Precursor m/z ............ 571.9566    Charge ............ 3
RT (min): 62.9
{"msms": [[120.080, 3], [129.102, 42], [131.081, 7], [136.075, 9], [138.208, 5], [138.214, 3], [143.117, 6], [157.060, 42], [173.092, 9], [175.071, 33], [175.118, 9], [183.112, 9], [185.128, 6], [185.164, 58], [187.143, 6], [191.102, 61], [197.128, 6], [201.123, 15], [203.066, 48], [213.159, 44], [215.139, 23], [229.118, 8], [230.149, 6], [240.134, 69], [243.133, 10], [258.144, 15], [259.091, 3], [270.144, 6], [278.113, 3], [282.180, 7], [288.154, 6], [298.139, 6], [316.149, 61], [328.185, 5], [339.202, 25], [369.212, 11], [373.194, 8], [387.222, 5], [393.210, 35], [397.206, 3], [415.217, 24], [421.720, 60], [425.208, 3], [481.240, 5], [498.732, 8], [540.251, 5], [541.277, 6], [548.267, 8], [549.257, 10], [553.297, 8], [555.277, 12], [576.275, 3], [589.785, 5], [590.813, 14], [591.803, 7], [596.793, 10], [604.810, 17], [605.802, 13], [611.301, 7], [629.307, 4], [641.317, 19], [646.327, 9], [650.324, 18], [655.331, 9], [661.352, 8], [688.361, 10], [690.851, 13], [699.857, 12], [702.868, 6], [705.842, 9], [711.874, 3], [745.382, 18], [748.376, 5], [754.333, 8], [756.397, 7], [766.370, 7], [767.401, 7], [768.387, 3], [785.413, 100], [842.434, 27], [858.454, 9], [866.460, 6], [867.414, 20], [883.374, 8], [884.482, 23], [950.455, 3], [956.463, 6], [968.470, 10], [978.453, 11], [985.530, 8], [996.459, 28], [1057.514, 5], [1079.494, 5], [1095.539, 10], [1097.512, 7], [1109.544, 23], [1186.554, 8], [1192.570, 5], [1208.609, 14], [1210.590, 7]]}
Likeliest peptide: SDIVIETHKEEELTA - 50%; else SDLVIETHKEEELTA - 50%
Mass alone cannot separate the I and L versions.
Peak labels, taking the likeliest candidate: b(3) (316.149); y(2) (191.102); b(2) (203.066); a(2) (175.071); b(4) (415.217); b(11)++ (641.317); y(11)++ (650.324); y(12)-H2O++ (690.851); y(12)++ (699.857); y(2)-H2O (173.092); b(12)++ (705.842); y(10) (1186.554); y(13)++ (756.397); y(8) (956.463); a(3) (288.154); b(3)-H2O (298.139); internal-DIV (328.185); internal-IETH (481.240); y(9) (1057.514); a(4) (387.222); b(4)-H2O (397.206)

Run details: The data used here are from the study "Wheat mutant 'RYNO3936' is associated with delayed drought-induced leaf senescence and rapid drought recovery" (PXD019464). The sample was obtained from Triticum aestivum. Experimental condition: material: leaf. Digestion protease: trypsin. MS used: Orbitrap Fusion.